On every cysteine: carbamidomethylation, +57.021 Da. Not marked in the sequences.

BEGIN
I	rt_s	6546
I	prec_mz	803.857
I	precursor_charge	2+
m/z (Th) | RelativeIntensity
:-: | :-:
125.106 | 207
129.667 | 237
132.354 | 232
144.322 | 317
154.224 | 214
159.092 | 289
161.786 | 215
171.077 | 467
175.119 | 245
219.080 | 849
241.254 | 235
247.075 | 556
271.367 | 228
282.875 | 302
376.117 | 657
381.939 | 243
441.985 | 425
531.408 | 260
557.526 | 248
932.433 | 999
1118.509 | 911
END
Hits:
- DMELWELQEEER - fairly high
Modified residues: none
Matched intensity: 54%
Bond coverage: 5 of 11
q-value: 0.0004
From protein: Eukaryotic translation initiation factor 3 subunit A (EIF3A, A0A671XTV4)
Location: 721-732
Assignments:
159.092,immonium W
175.119,y1+
219.080,a2+
247.075,b2+
376.117,b3+
932.433,y7+
1118.509,y8+

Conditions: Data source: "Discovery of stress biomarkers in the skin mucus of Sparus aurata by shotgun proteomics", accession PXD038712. The sample was sourced from Sparus aurata. The protease used was trypsin. Acquired on Q Exactive.